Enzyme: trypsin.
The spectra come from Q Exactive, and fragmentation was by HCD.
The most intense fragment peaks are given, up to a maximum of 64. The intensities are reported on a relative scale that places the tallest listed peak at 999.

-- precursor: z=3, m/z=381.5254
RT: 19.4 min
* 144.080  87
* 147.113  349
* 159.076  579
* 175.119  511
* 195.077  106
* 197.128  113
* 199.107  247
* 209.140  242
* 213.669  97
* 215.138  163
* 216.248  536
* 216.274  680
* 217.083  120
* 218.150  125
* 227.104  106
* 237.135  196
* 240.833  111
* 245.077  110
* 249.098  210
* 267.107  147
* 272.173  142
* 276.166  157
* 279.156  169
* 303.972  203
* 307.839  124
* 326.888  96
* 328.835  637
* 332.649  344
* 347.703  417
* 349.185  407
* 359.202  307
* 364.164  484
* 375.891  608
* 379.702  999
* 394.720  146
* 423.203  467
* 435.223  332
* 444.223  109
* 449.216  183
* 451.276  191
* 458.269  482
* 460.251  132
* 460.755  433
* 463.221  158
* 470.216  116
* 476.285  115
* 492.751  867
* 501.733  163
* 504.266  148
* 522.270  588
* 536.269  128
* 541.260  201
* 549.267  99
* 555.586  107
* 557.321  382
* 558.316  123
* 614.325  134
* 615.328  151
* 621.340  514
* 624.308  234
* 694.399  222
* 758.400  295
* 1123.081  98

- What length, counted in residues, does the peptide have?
  10 residues long.

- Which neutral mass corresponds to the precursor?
  Neutral mass = 3 × (m/z − 1.00728) = 1141.554 Da.

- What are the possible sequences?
  ASPEHVVM(+15.99)TR (prob. 0.99)

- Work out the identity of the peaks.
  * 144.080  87 [unknown]
* 147.113  349 [unknown]
* 159.076  579 [b2]
* 175.119  511 [y1]
* 195.077  106 [unknown]
* 197.128  113 [unknown]
* 199.107  247 [unknown]
* 209.140  242 [unknown]
* 213.669  97 [unknown]
* 215.138  163 [unknown]
* 216.248  536 [unknown]
* 216.274  680 [unknown]
* 217.083  120 [unknown]
* 218.150  125 [unknown]
* 227.104  106 [unknown]
* 237.135  196 [unknown]
* 240.833  111 [unknown]
* 245.077  110 [unknown]
* 249.098  210 [unknown]
* 267.107  147 [unknown]
* 272.173  142 [unknown]
* 276.166  157 [y2]
* 279.156  169 [unknown]
* 303.972  203 [unknown]
* 307.839  124 [unknown]
* 326.888  96 [unknown]
* 328.835  637 [y8+++]
* 332.649  344 [unknown]
* 347.703  417 [y6-CH4SO++]
* 349.185  407 [unknown]
* 359.202  307 [y3-CH4SO]
* 364.164  484 [int(PEH)]
* 375.891  608 [unknown]
* 379.702  999 [y6++]
* 394.720  146 [unknown]
* 423.203  467 [y3]
* 435.223  332 [y7-H2O++]
* 444.223  109 [y7++]
* 449.216  183 [unknown]
* 451.276  191 [unknown]
* 458.269  482 [y4-CH4SO]
* 460.251  132 [unknown]
* 460.755  433 [unknown]
* 463.221  158 [unknown]
* 470.216  116 [unknown]
* 476.285  115 [unknown]
* 492.751  867 [y8++]
* 501.733  163 [unknown]
* 504.266  148 [y9-CH4SO++]
* 522.270  588 [y4]
* 536.269  128 [y9++]
* 541.260  201 [unknown]
* 549.267  99 [unknown]
* 555.586  107 [unknown]
* 557.321  382 [unknown]
* 558.316  123 [unknown]
* 614.325  134 [unknown]
* 615.328  151 [unknown]
* 621.340  514 [y5]
* 624.308  234 [unknown]
* 694.399  222 [y6-CH4SO]
* 758.400  295 [y6]
* 1123.081  98 [unknown]